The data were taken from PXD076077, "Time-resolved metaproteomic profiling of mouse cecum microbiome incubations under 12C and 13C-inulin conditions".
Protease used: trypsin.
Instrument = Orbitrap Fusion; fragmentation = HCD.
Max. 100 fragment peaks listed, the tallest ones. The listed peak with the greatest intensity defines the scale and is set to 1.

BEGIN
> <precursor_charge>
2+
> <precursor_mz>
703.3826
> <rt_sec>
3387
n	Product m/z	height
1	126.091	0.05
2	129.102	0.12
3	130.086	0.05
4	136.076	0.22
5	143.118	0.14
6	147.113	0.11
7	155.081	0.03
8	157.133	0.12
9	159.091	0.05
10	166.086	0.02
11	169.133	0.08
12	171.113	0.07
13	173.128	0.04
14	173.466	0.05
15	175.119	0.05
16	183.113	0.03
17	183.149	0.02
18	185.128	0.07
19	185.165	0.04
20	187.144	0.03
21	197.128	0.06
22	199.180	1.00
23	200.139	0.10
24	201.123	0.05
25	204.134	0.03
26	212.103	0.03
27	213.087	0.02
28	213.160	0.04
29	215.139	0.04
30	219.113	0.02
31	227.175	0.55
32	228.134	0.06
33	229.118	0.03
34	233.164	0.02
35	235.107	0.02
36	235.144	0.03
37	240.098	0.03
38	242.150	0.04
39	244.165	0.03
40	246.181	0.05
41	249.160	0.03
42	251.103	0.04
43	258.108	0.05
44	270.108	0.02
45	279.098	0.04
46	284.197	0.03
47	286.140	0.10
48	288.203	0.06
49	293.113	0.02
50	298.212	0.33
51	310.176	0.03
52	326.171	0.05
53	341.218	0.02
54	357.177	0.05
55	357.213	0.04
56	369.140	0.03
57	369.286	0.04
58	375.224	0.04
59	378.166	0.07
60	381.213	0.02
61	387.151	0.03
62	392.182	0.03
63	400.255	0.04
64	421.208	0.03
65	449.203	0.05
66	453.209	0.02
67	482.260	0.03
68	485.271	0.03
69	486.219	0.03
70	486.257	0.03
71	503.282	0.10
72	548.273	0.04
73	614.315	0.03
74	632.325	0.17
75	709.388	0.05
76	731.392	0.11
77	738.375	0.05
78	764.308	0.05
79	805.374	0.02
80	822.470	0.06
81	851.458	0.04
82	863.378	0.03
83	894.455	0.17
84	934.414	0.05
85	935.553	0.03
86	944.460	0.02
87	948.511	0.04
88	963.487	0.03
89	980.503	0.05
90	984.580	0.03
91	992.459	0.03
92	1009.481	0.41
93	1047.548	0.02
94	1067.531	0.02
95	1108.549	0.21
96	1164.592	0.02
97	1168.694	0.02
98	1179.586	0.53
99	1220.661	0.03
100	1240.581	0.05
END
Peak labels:
m/z 129.102: y1-H2O
m/z 130.086: y1-NH3
m/z 136.076: imm(Y)
m/z 143.118: AV-CO internal
m/z 147.113: y1
m/z 157.133: IA-CO internal
m/z 171.113: AV internal
m/z 185.128: IA internal
m/z 199.180: a2
m/z 201.123: VE-CO internal
m/z 227.175: b2
m/z 229.118: VE internal
m/z 240.098: EQ-H2O internal
m/z 246.181: y2
m/z 251.103: DY-CO internal
m/z 258.108: EQ internal
m/z 279.098: DY internal
m/z 284.197: IAV internal
m/z 286.140: AVD internal
m/z 298.212: b3
m/z 357.177: VEQ internal
m/z 357.213: y3-H2O
m/z 369.140: EQE-H2O internal
m/z 375.224: y3
m/z 378.166: VDY internal
m/z 387.151: EQE internal
m/z 392.182: YVE internal
m/z 449.203: AVDY internal
m/z 485.271: y4-H2O
m/z 486.219: VEQE internal
m/z 486.257: y4-NH3
m/z 503.282: y4
m/z 614.315: y5-H2O
m/z 632.325: y5
m/z 731.392: y6
m/z 894.455: y7
m/z 992.459: y8-NH3
m/z 1009.481: y8
m/z 1108.549: y9
m/z 1179.586: y10
Putative peptide: LIAVDYVEQEVK (prob. 0.99)
Cleavages seen: 10 of 11; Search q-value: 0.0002